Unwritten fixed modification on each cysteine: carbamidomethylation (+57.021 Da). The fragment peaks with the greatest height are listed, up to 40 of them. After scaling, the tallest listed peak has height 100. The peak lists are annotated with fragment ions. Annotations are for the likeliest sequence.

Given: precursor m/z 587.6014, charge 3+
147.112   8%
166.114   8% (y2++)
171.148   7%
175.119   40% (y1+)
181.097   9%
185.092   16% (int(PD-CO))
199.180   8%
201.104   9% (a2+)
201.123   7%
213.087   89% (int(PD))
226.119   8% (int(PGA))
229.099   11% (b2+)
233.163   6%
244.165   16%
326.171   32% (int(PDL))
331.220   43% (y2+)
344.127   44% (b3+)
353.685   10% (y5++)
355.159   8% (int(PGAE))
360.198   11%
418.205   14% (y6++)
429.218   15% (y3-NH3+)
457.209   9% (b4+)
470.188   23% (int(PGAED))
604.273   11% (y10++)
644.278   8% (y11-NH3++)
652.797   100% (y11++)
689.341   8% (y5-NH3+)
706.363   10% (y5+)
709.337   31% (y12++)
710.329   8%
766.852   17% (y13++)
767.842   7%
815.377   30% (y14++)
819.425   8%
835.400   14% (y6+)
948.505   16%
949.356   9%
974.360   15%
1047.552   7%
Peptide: MPDLPGAEDEPYDRR - 99%
Modified residues: none | Share of listed intensity explained: 81% | Bonds covered: 9 of 14 | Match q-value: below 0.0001 | Protein: Kynurenine--oxoglutarate transaminase 1 (Kyat1, Q08415) | Protein positions: 351-365 | Protein's organism: Rattus norvegicus | Observed mass: 1759.782 Da | Residues whose order the peaks leave open: G6-D9, P11-D13

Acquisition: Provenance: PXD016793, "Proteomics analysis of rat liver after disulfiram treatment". Sample organism: Rattus norvegicus. The sample: strain: Sprague-Dawley; material: liver; treatment: disulfiram; dose: 100 mg/kg body weight; medium: standard diet; time: 12 weeks. Peptides were generated by digestion with trypsin. Setup: Q Exactive, HCD.